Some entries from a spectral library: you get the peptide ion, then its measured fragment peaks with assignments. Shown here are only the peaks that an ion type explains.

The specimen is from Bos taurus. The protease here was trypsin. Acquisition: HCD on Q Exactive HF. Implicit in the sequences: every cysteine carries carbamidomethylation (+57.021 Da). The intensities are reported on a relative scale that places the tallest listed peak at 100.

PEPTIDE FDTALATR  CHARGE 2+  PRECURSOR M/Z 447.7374
158.093;16% = y1-NH3 | 175.119;100% = y1 | 235.106;40% = a2 | 259.141;10% = y2-NH3 | 263.103;40% = b2 | 276.167;12% = y2
347.204;44% = y3 | 460.288;62% = y4 | 531.325;46% = y5 | 632.370;89% = y6 | 729.385;19% = y7-H2O | 747.399;34% = y7
P(correct): 0.99